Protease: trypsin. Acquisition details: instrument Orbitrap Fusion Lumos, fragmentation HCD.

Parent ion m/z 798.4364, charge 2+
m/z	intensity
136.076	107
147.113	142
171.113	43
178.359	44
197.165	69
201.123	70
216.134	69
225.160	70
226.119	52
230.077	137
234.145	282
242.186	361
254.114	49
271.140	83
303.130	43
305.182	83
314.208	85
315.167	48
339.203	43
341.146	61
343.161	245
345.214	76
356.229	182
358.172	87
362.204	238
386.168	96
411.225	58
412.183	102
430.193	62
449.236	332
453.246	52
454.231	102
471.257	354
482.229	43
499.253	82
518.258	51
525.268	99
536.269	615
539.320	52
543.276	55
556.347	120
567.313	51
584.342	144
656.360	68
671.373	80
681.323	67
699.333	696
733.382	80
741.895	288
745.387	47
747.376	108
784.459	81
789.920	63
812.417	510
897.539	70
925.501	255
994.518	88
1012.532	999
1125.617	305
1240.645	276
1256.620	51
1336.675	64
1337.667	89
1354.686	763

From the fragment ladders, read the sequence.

Precursor (2+) at m/z 798.4364: neutral mass 1594.858 Da.

y ladder (C-terminus first), start = water + proton (19.018):
y1 147.113: +128.095 = K
y2 234.145: +87.032 = S
y3 305.182: +71.037 = A
y4 362.204: +57.022 = G
y5 449.236: +87.032 = S
y6 536.269: +87.033 = S
y7 699.333: +163.064 = Y
y8 812.417: +113.084 = L/I
y9 925.501: +113.084 = L/I
y10 1012.532: +87.031 = S
y11 1125.617: +113.085 = L/I
y12 1240.645: +115.028 = D
y13 1354.686: +114.041 = N
Last y -> MH+ (whole peptide): 241.18 = maybe K + L/I; order not shown

b-ion ladder, read starting at the N-terminus, from a single proton (1.007):
b2 242.186: +241.179 = maybe K + L/I; order not shown
b3 356.229: +114.043 = N
b4 471.257: +115.028 = D
b5 584.342: +113.085 = L/I
b6 671.373: +87.031 = S
b7 784.459: +113.086 = L/I
b8 897.539: +113.080 = L/I

That gives [gap 241.179]NDLSLLYSSGASK; these steps do not settle the rest. Leu and Ile weigh the same, so both are written L.

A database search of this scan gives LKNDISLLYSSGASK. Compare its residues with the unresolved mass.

LK weighs 241.179, for the gap of 241.179.
The whole peptide comes to 1594.857 Da, against 1594.858 measured.

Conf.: confident, 99%
Fragment assignments: immonium Y at 136.08, y1+ at 147.11, internal-IS at 201.12, y2-H2O+ at 216.13, b2-NH3+ at 225.16, internal-ND at 230.08, y2+ at 234.15, b2+ at 242.19, internal-SSGA at 303.13, y3+ at 305.18, internal-ISL at 314.21, b3-NH3+ at 339.20, internal-NDI at 343.16, b3+ at 356.23, internal-KND at 358.17, y4+ at 362.20, internal-NDIS at 430.19, y5+ at 449.24, b4-H2O+ at 453.25, b4-NH3+ at 454.23, b4+ at 471.26, y6-H2O+ at 518.26, y6+ at 536.27, a5+ at 556.35, b5-NH3+ at 567.31, b5+ at 584.34, b6+ at 671.37, y7-H2O+ at 681.32, y7+ at 699.33, y14-NH3++ at 733.38, y14++ at 741.90, b7+ at 784.46, p-NH3++ at 789.92, y8+ at 812.42, b8+ at 897.54, y9+ at 925.50, y10-H2O+ at 994.52, y10+ at 1012.53, y11+ at 1125.62, y12+ at 1240.65, y13-H2O+ at 1336.68, y13-NH3+ at 1337.67, y13+ at 1354.69